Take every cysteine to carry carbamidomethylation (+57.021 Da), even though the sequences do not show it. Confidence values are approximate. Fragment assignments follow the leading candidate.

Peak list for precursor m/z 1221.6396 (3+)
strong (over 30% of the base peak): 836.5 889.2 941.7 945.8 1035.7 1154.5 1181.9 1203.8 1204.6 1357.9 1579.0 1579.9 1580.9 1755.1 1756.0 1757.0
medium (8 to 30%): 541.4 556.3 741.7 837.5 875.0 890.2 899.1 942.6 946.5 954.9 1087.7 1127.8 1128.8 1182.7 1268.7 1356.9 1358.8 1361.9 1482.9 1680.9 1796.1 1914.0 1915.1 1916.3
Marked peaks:
y5 541.4
y7 +TV 741.7
y9 +SI 941.7
y11 +AD 1127.8
y14 +GGD 1356.9
y18 1755.1
b17 1796.1
b22++ 1154.5
b25++ +GGD 1268.7
b27++ +AD 1361.9
b21-H2O++ 1087.7
y9 isotope 942.6
y11 isotope 1128.8
Likeliest peptide: ALEIVGHN(deam)RPAPITTHSIPVSDGGDADSITVPLVGR (confidence 0.50); else other (confidence 0.50)
Precursor neutral mass: 3661.897 Da

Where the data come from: Derived from Cutibacterium granulosum DSM 20700. Cleavage enzyme: trypsin. How were the spectra acquired? On Orbitrap Fusion Lumos, using CID. Expect fragment mass errors of up to 0.5 m/z.